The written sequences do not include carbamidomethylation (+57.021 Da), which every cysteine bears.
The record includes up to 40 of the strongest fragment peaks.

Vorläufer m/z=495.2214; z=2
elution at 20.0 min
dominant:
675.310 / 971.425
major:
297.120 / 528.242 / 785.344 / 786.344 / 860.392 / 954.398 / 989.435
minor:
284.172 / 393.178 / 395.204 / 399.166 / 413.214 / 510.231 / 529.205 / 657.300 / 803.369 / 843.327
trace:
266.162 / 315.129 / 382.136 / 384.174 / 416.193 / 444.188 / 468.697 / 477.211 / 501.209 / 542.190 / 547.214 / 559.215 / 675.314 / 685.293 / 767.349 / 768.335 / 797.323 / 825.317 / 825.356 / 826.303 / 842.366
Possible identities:
1) EGQFDEHK [confident]
Modified residues: none; Calculated mass: 988.4250 Da; Error: +3.3 ppm; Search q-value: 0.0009; Order taken from the database: none
Ions assigned: y_2 = 284.172, y_3 = 413.214, y_4 = 528.242, y_5 = 675.310, y_6 = 803.369, y_7 = 860.392, b_3 = 315.129, b_7 = 843.327, y_2-H2O = 266.162, y_3-H2O = 395.204, y_4-H2O = 510.231, y_5-H2O = 657.300, y_6-NH3 = 786.344, b_3-H2O = 297.120, b_4-H2O = 444.188, b_5-H2O = 559.215, b_7-H2O = 825.317, b_7-NH3 = 826.303, precursor = 989.435, int DEH = 382.136, int FDEH = 529.205

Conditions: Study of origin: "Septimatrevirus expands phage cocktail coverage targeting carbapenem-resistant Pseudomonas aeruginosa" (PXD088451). Proteolytic enzyme: trypsin. MS instrument: timsTOF HT.